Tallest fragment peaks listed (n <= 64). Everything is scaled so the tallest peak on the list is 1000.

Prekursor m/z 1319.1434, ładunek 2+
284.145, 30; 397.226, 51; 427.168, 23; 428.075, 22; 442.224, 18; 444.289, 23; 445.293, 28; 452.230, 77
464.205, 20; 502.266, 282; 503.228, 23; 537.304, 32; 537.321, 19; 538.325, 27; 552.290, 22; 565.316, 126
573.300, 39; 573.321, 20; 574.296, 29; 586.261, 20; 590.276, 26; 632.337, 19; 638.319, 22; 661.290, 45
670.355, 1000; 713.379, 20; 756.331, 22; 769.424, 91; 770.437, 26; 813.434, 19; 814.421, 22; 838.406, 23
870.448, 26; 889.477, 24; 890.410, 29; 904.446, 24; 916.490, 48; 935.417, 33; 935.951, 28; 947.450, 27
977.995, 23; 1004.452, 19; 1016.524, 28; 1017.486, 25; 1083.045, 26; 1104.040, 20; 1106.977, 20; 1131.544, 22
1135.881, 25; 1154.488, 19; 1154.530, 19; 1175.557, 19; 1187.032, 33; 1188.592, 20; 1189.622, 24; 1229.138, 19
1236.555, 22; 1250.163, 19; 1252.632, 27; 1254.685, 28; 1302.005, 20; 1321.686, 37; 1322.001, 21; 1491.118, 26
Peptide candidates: {"IVTSASTDLQDYTYYFVPAPWLS": 0.90}
PTMs: none
Theoretical neutral mass: 2636.2686 Da
Matched intensity: 58%
Backbone bonds with an ion: 7 of 22
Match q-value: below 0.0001
From protein: AP-2 complex subunit alpha-2 (AP2A2, O94973)
Protein's organism: Homo sapiens
Peptide ends: one end was not made by the enzyme
Order not fixed by the main ion series: I1-Q10, Y12-Y15, P20-S23
Assigned peaks: internal PWL = 397.226, internal PAPW = 452.230, y4 = 502.266, internal PAPWL = 565.316, y5 = 573.300, y6 = 670.355, y7 = 769.424, b9-H2O = 870.448, y8 = 916.490, b10 = 1016.524, b11 = 1131.544

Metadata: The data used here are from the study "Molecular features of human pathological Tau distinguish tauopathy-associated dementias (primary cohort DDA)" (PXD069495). Material from Homo sapiens was analysed. The sample: material: cerebral cortex; clinical group: chronic traumatic encephalopathy; extract: sarkosyl-insoluble fraction. Proteolysis was carried out with trypsin. Analysis was carried out on timsTOF Pro.